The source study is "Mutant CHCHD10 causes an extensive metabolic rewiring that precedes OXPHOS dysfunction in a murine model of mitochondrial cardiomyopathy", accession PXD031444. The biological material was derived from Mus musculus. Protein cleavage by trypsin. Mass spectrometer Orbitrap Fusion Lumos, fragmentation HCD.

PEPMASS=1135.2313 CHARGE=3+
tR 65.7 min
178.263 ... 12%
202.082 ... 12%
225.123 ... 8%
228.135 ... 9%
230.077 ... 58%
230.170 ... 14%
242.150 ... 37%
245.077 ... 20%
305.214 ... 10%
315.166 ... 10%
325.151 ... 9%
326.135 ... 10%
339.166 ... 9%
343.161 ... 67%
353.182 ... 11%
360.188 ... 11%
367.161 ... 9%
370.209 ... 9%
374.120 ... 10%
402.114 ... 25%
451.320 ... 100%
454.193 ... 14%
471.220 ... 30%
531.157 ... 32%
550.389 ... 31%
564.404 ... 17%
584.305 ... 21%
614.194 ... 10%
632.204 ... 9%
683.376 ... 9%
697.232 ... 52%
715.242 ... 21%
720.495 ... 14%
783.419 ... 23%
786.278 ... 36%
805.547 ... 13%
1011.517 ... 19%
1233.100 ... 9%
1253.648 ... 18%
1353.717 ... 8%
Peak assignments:
| m/z | ion |
|---|---|
| 202.082 | a2 |
| 228.135 | internal-QV |
| 230.077 | b2 |
| 242.150 | internal-LQ |
| 305.214 | whole tag |
| 315.166 | a3 |
| 325.151 | b3-H2O |
| 326.135 | b3-NH3 |
| 343.161 | b3 |
| 370.209 | internal-QLQ |
| 451.320 | y1 |
| 454.193 | b4-NH3 |
| 471.220 | b4 |
| 564.404 | y2 |
| 584.305 | b5 |
| 683.376 | y8(2+) |
| 783.419 | y10(2+) |
| 805.547 | y4 |
| 1011.517 | y14(2+) |
| 1233.100 | y18(2+) |
Putative IDs:
* NDLQLQVQAEQDNLNDAEERC(+57.02)DQLIK(+304.21) [90%]
Modifications: carbamidomethylation on C21 and a TMTpro tag on K26; Mass error: +2.2 ppm; Explained intensity: 57%; Bonds covered: 11 of 25; Source protein: Myosin-6 (Myh6, Q02566)